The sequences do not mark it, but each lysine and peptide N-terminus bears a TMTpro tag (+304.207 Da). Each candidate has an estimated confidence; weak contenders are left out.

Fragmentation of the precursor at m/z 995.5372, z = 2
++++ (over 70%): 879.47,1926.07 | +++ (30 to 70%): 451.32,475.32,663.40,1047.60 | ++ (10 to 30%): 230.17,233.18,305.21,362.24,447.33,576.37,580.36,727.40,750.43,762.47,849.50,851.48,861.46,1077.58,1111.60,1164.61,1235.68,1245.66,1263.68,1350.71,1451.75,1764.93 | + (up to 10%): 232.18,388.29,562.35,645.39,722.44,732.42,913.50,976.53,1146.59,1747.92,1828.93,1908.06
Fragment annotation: [(451.32, "y(1)+ +K"), (580.36, "y(2)+ +E"), (727.40, "y(3)+ +M[Oxidation]"), (913.50, "y(5)+ +SV"), (1111.60, "y(7)+ +PT"), (362.24, "b(1)+ +G"), (475.32, "b(2)+ +L"), (576.37, "b(3)+ +T"), (663.40, "b(4)+ +S"), (750.43, "b(5)+ +S"), (879.47, "b(6)+ +E"), (976.53, "b(7)+ +P"), (1077.58, "b(8)+ +T"), (1164.61, "b(9)+ +S"), (1263.68, "b(10)+ +V"), (562.35, "y(2)-H2O+"), (762.47, "y(4)-CH4SO+"), (849.50, "y(5)-CH4SO+"), (1047.60, "y(7)-CH4SO+"), (1350.71, "y(10)-CH4SO+"), (1451.75, "y(11)-CH4SO+"), (645.39, "b(4)-H2O+"), (732.42, "b(5)-H2O+"), (861.46, "b(6)-H2O+"), (1146.59, "b(9)-H2O+"), (1245.66, "b(10)-H2O+"), (447.33, "a(2)+"), (722.44, "a(5)+"), (851.48, "a(6)+"), (1235.68, "a(10)+"), (305.21, "intact tag")]
Likeliest peptide: GLTSSEPTSVM[Oxidation]EK, probability 99%
Mods: oxidation on M11; Theoretical neutral mass: 1989.0586 Da; Precursor error: +0.6 ppm; Matched intensity: 79%; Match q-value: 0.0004; From protein: Collagen alpha-1(XII) chain (Col12a1, Q60847); Organism: Mus musculus; Observed mass: 1989.060 Da

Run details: The sample was sourced from Mus musculus. Sample details: strain: C57BL/6J; genotype: wild type; mixed in run: ages 6, 15, 24 and 30 months. The proteins were cleaved with trypsin. Data were collected on Orbitrap Fusion Lumos.